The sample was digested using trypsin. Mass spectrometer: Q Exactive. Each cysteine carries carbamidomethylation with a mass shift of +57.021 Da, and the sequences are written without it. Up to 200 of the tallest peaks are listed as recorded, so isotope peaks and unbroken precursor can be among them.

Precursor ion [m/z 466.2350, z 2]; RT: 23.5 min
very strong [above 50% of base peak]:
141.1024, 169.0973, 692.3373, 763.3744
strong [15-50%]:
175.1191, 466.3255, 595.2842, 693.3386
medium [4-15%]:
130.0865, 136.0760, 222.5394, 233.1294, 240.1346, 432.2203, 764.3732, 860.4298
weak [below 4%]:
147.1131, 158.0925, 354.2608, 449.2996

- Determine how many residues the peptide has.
  Its length is 8 residues.

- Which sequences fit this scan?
    APAPYQER [very high, 99%]

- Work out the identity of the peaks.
  136.0760 (Imm-Y), 141.1024 (a2), 158.0925 (y1-NH3), 169.0973 (b2), 175.1191 (y1), 240.1346 (b3), 432.2203 (y3), 595.2842 (y4), 692.3373 (y5), 693.3386 (y5 13C), 763.3744 (y6), 764.3732 (y6 13C), 860.4298 (y7)

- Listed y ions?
  y1, y3, y4, y5, y6 and y7.

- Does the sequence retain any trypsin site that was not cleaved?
  No missed cleavages.